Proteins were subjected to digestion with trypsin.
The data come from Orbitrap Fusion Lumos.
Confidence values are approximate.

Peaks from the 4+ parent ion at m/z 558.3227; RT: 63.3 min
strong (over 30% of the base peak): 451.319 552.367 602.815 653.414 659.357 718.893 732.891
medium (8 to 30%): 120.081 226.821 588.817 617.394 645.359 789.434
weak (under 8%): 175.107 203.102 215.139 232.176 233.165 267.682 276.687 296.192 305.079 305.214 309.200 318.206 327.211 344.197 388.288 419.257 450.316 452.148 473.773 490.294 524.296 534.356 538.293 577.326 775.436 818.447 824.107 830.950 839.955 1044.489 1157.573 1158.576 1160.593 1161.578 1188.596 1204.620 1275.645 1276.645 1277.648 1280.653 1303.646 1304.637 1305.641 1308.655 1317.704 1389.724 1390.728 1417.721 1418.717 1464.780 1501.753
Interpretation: [TMTpro]-NASVNREELFITTK[TMTpro]
Assignment confidence: 99%
Alternative assignments: none close
Mods: a TMTpro tag on the N-terminus and a TMTpro tag on K14 | Molecular formula: C86[13C]14H166N22[15N]4O30 | Explained intensity: 75% | Bond coverage: 11 of 13 | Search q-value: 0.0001 | Residues the ladder does not order: V4-R6
Annotated peaks: 451.319 = y1, 552.367 = y2, 276.687 = y2(2+), 653.414 = y3, 327.211 = y3(2+), 419.257 = b1, 490.294 = b2, 577.326 = b3, 473.773 = b6(2+), 538.293 = b7(2+), 1204.620 = b8, 602.815 = b8(2+), 1317.704 = b9, 659.357 = b9(2+), 1464.780 = b10, 732.891 = b10(2+), 789.434 = b11(2+), 839.955 = b12(2+), 534.356 = y2-H2O, 267.682 = y2-H2O(2+), 318.206 = y3-H2O(2+), 830.950 = b12-H2O(2+), 175.107 = internal TT-CO, 203.102 = internal TT, 215.139 = internal IT, 120.081 = Imm-F, 305.214 = whole tag